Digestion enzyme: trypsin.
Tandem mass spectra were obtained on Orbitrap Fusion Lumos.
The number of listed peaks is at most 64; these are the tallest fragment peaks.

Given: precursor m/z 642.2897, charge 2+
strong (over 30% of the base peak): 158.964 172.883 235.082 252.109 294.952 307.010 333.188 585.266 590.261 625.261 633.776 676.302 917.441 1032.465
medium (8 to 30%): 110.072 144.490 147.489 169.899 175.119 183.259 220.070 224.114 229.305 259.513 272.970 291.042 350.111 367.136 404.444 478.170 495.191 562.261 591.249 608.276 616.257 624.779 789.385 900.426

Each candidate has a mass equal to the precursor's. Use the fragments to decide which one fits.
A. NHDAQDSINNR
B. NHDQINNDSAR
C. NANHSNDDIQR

Best fit: B
The matched b and y ions number 6 for A, 12 for B and 2 for C.

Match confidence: very strong
Marked peaks: [(110.072, "H immonium"), (175.119, "y_1"), (224.114, "a_2"), (235.082, "b_2-NH3"), (252.109, "b_2"), (333.188, "y_3"), (350.111, "b_3-NH3"), (367.136, "b_3"), (478.170, "b_4-NH3"), (495.191, "b_4"), (562.261, "y_5"), (585.266, "y_10 2+"), (590.261, "b_5-H2O"), (591.249, "b_5-NH3"), (608.276, "b_5"), (633.776, "p-NH3 2+"), (676.302, "y_6"), (789.385, "y_7"), (900.426, "y_8-NH3"), (917.441, "y_8"), (1032.465, "y_9")]